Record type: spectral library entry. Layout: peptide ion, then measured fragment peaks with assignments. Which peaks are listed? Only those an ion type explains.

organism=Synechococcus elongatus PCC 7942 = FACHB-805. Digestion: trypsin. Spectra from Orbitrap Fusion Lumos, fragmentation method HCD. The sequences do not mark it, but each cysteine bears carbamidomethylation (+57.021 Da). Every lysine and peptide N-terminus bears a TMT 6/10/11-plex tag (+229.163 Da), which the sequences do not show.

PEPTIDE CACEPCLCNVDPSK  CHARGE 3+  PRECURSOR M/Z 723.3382
133.0431 14 imm C(cam)
230.0960 12 int PC-CO
230.1704 17 tag ion
258.0908 11 int PC
274.1220 4 int CL
275.0810 8 int CN
280.6840 11 y3²⁺
371.1750 3 int PCL
374.1495 3 int CNV
376.2758 15 y1
390.2009 5 b1
461.2380 10 b2
463.3079 16 y2
560.3607 100 y3
593.2729 3 a3
621.2686 17 b3
675.3877 35 y4
750.3112 76 b4
774.4563 7 y5
847.3661 3 b5
888.4979 6 y6
979.3995 9 a6
1007.3947 28 b6
1048.5321 4 y7
1092.4838 6 a7
1120.4786 11 b7
Conf.: very strong, 99%

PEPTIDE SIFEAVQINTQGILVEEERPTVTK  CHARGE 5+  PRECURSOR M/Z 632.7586
120.0828 33 imm F
228.1375 18 int VQ
230.1735 21 tag ion
376.2764 23 y1
430.2868 33 b2
477.3243 12 y2
530.3223 19 y7²⁺
577.3555 33 b3
594.8438 32 y8²⁺
650.3640 10 y9-H2O²⁺
659.3645 100 y9²⁺
706.3983 71 b4
708.8989 100 y10²⁺
765.4410 96 y11²⁺
774.4928 23 y5
777.4349 96 b5
850.4938 46 y13²⁺
876.5035 37 b6
965.0482 10 y15²⁺
1004.5626 28 b7
Conf.: very strong, 99%

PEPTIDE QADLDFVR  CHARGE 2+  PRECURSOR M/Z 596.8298
112.0870 19 imm R-NH3
120.0809 49 imm F
158.0925 14 y1-NH3
175.1191 79 y1
230.1705 100 tag ion
257.1610 12 y2-NH3
330.2346 11 a1
358.2292 16 b1
421.2559 59 y3
544.2930 37 b3
649.3672 29 y5
772.4040 71 b5
835.4305 15 y7
891.4781 16 a6
919.4732 22 b6
Conf.: very strong, 99%

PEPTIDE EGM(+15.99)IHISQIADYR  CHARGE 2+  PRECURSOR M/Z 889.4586
110.0714 7 imm H
136.0758 6 imm Y
175.1191 17 y1
230.1705 20 tag ion
321.1560 5 y2-NH3
331.2184 11 a1
338.1827 90 y2
359.2130 10 b1
416.2342 5 b2
499.2716 10 b3-CH4SO
563.2693 6 b3
612.3559 8 b4-CH4SO
749.4153 13 b5-CH4SO
765.3885 5 y6
813.4131 4 b5
852.4214 11 y7
857.4603 100 parent-CH4SO²⁺
862.5005 6 b6-CH4SO
965.5055 8 y8
1102.5638 12 y9
1215.6487 5 y10
1355.7083 6 y12-CH4SO
1376.7379 14 b11-CH4SO
Conf.: very strong, 99%

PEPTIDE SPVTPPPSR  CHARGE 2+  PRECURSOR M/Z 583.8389
112.0869 7 imm R-NH3
175.1190 26 y1
230.1703 100 tag ion
289.2073 23 a1
317.2022 51 b1
439.2298 14 y4-NH3
485.3275 7 a3
513.3232 15 b3
536.2825 22 y5-NH3
553.3094 31 y5
574.8317 9 parent-H2O²⁺
596.3602 11 b4-H2O
614.3710 41 b4
654.3570 8 y6
850.4776 38 y8
Conf.: very strong, 99%